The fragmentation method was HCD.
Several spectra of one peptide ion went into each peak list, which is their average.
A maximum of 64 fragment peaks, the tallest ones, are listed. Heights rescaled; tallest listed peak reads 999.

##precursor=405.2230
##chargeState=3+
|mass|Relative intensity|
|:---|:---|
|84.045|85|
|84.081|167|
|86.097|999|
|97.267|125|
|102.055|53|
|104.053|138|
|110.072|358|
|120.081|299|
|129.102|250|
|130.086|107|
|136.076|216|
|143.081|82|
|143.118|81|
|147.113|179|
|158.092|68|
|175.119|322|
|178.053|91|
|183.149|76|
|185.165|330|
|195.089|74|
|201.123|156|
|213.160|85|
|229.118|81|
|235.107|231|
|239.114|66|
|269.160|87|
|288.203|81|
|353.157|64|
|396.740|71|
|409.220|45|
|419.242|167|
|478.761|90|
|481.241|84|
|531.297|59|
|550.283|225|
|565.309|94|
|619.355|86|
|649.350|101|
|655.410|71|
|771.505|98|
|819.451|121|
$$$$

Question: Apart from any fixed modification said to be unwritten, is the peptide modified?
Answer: No.

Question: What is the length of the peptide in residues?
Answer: Number of residues: 11.

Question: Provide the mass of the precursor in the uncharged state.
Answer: In daltons, 1212.647, from (m/z − 1.00728) × 3.

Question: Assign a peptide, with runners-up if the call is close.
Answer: VGTHGIVMMIR
Estimated confidence: 99%

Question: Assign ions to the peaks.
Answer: 86.097 -> Imm-L/I, 104.053 -> Imm-M, 110.072 -> Imm-H, 129.102 -> a2, 158.092 -> y1-NH3, 175.119 -> y1, 185.165 -> int. IV-CO, 195.089 -> int. HG, 213.160 -> int. IV, 239.114 -> int. TH, 288.203 -> y2, 353.157 -> int. GTHG, 409.220 -> int. THGI, 419.242 -> y3, 478.761 -> y8²⁺, 550.283 -> y4, 565.309 -> b6, 649.350 -> y5, 819.451 -> y7

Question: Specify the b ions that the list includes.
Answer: b6.

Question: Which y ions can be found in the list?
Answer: y1, y2, y3, y4, y5, y7 and y8.

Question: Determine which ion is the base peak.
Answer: m/z 86.097 is Imm-L/I: the immonium ion of leucine or isoleucine.